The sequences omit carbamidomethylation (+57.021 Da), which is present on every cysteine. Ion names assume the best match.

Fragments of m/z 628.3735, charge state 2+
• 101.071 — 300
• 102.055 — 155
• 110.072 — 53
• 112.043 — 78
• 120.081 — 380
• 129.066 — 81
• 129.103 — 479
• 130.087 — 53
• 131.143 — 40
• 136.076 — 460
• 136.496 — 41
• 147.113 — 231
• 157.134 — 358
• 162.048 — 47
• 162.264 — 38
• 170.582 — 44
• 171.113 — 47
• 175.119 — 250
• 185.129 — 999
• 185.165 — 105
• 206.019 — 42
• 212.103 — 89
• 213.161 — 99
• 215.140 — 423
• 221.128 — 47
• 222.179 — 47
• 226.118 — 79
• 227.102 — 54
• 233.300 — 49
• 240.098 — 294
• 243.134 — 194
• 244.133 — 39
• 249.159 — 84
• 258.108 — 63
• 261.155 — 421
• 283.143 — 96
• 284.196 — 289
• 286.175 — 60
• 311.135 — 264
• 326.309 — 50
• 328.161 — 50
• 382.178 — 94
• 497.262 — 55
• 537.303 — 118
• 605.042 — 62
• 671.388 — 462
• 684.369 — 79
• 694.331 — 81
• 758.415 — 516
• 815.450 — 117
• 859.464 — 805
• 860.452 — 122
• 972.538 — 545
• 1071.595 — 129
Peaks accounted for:
- y1, 175.119
- y7, 671.388
- y8, 758.415
- y9, 859.464
- y10, 972.538
- b2, 185.129
- b3, 284.196
- a2, 157.134
- int. GA-CO, 101.071
- int. GA, 129.066
- int. AV, 171.113
- int. VI-CO, 185.165
- int. VI, 213.161
- int. IT, 215.140
Rank 1: IAVITSPTGAAVR
Est. probability: 0.99
Molecular formula: C55H98N16O17
Monoisotopic mass: 1254.7296 Da
Precursor mass error: +2.3 ppm
Matched intensity: 51%
Bonds covered: 6 of 12
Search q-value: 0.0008
Measured neutral mass: 1254.732 Da
Order not fixed by the main ion series: I1-A2, P7-V12

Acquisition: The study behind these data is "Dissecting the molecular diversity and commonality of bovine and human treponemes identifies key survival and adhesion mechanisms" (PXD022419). Proteins were cut into peptides with trypsin. Analysis was carried out on Q Exactive.